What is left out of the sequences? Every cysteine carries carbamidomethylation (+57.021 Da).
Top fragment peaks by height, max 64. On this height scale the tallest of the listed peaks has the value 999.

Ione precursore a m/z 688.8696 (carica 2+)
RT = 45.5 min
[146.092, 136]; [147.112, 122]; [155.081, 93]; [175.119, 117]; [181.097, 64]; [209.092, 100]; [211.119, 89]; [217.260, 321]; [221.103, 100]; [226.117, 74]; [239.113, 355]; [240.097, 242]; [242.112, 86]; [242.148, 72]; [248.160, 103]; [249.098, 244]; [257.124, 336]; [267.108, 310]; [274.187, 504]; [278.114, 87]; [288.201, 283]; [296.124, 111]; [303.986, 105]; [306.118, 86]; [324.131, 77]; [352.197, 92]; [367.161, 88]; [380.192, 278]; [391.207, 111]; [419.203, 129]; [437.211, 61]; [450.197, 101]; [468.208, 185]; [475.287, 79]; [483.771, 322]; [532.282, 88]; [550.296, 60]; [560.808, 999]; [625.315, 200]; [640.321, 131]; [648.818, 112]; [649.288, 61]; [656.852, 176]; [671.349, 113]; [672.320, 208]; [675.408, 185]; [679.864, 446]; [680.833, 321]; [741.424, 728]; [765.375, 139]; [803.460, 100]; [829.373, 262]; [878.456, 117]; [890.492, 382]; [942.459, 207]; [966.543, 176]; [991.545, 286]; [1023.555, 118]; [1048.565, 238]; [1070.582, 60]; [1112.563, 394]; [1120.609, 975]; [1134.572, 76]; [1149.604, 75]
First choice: QQPGPGAPGVAELR
How sure: 0.90
Competing matches: none found
Mods: none; Molecular formula: C59H97N19O19; Precursor error: +2.8 ppm; Matched intensity: 42%; Bond coverage: 6 of 13; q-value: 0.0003; Protein match: Dual specificity phosphatase 28 (DUSP28, A0AAA9SJS6); Protein positions: 54-67; Species: Bos taurus; Order not fixed by the main ion series: P5-A7, P8-E12
Fragment ions:
[146.092, 136] ?; [147.112, 122] ?; [155.081, 93] ?; [175.119, 117] y1; [181.097, 64] ?; [209.092, 100] ?; [211.119, 89] ?; [217.260, 321] ?; [221.103, 100] ?; [226.117, 74] int PGA; [239.113, 355] b2-H2O; [240.097, 242] b2-NH3; [242.112, 86] ?; [242.148, 72] ?; [248.160, 103] ?; [249.098, 244] ?; [257.124, 336] b2; [267.108, 310] ?; [274.187, 504] ?; [278.114, 87] ?; [288.201, 283] y2; [296.124, 111] ?; [303.986, 105] ?; [306.118, 86] ?; [324.131, 77] ?; [352.197, 92] ?; [367.161, 88] ?; [380.192, 278] int QPGP; [391.207, 111] ?; [419.203, 129] ?; [437.211, 61] ?; [450.197, 101] ?; [468.208, 185] ?; [475.287, 79] ?; [483.771, 322] y10++; [532.282, 88] ?; [550.296, 60] ?; [560.808, 999] y12++; [625.315, 200] ?; [640.321, 131] ?; [648.818, 112] ?; [649.288, 61] ?; [656.852, 176] ?; [671.349, 113] ?; [672.320, 208] ?; [675.408, 185] ?; [679.864, 446] precursor-H2O++; [680.833, 321] ?; [741.424, 728] y7; [765.375, 139] ?; [803.460, 100] ?; [829.373, 262] ?; [878.456, 117] ?; [890.492, 382] ?; [942.459, 207] ?; [966.543, 176] y10; [991.545, 286] ?; [1023.555, 118] y11; [1048.565, 238] ?; [1070.582, 60] ?; [1112.563, 394] ?; [1120.609, 975] y12; [1134.572, 76] ?; [1149.604, 75] ?
Probably co-isolated: EPSATSQISNLTK (2+), giving y1 147.112, y2 248.160, y4 475.287, y7 803.460, y8 890.492, y9 991.545, y11 1149.604

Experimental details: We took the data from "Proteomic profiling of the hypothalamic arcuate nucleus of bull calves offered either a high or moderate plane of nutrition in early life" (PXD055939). Origin (species): Bos taurus. Conditions of this sample: material: hypothalamic arcuate nucleus. Protease used: trypsin. Spectra from Q Exactive HF, fragmentation method HCD.